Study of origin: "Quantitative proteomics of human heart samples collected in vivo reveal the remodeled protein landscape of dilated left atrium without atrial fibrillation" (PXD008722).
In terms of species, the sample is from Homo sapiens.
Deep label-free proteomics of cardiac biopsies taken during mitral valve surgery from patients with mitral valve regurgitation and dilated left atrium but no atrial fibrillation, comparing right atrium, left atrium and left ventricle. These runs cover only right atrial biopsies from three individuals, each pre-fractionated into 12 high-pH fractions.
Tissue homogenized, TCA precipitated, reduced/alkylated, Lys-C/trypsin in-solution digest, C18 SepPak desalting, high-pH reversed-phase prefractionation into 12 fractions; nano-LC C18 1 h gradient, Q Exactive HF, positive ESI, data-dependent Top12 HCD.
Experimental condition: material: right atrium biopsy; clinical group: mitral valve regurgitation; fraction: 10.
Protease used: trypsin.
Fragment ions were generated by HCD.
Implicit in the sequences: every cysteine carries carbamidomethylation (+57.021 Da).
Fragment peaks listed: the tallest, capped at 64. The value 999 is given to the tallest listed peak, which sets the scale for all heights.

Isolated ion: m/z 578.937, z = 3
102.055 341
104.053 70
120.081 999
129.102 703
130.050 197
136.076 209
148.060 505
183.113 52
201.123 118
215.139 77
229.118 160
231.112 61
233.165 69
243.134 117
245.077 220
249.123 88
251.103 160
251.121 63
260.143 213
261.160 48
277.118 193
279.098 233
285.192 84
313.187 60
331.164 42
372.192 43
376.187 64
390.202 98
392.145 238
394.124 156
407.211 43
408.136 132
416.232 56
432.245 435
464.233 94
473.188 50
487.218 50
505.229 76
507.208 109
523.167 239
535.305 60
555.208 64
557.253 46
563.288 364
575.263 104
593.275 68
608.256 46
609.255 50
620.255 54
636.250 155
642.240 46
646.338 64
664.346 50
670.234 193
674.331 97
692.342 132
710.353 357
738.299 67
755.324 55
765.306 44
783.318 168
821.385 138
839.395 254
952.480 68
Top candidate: IDYDEFLEFMKGVE, probability 99%
Mods: none; Elemental formula: C80H115N15O26S; Monoisotopic mass: 1733.7858 Da; Organism: Homo sapiens; Precursor neutral mass: 1733.789 Da
Annotated peaks: 102.06 is imm(E), 104.05 is imm(M), 120.08 is imm(F), 130.05 is y1-H2O+, 136.08 is imm(Y), 148.06 is y1+, 201.12 is a2+, 215.14 is int(LE-CO), 229.12 is b2+, 233.17 is int(FL-CO), 243.13 is int(LE), 245.08 is int(DE), 249.12 is int(EF-CO), 251.10 is int(DY-CO), 260.14 is int(MK), 261.16 is int(FL), 277.12 is int(EF), 279.10 is int(DY), 285.19 is int(KGV), 372.19 is int(EFL-H2O), 390.20 is int(EFL), 392.15 is int(DEF), 394.12 is int(DYD), 407.21 is int(FMK), 408.14 is int(YDE), 416.23 is int(MKGV), 432.25 is y4+, 464.23 is int(FMKG), 505.23 is int(DEFL), 507.21 is b4+, 523.17 is int(DYDE), 555.21 is int(YDEF), 563.29 is y5+, 608.26 is a5+, 636.25 is b5+, 692.34 is y6-H2O+, 710.35 is y6+, 755.32 is a6+, 765.31 is b6-H2O+, 783.32 is b6+, 821.39 is y7-H2O+, 839.40 is y7+, 952.48 is y8+